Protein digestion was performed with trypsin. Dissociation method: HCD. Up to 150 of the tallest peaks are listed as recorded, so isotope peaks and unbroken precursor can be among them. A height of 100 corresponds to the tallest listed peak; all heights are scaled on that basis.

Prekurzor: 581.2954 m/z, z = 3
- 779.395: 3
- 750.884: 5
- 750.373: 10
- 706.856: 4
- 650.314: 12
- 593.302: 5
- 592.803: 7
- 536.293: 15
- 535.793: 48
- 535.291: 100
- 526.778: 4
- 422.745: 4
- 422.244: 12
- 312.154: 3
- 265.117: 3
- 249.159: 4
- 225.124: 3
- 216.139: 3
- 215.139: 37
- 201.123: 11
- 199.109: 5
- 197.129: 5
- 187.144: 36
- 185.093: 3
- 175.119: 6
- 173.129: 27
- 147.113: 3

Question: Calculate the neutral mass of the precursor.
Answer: Subtract 1.00728 from the m/z and multiply the result by 3: 1740.864 Da.

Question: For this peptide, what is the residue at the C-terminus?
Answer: Arginine, symbol R.

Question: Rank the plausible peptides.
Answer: ELSLDDPEVEQVRGR
Assignment confidence: almost certain, 99%

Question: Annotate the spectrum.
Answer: y1 at 175.119 | y7^2 at 422.244 | y9^2 at 535.291 | y10^2 at 592.803 | y11^2 at 650.314 | y12^2 at 706.856 | y13^2 at 750.373 | y9-NH3^2 at 526.778 | b2-H2O at 225.124 | b3-H2O at 312.154 | a2 at 215.139 | int(LS-CO) at 173.129 | int(LS) at 201.123 | y7^2 13C at 422.745 | y9^2 13C at 535.793 | y9^2 13C2 at 536.293 | y10^2 13C at 593.302

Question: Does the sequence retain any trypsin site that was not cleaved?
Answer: The chain stayed uncut after R13, which makes 1.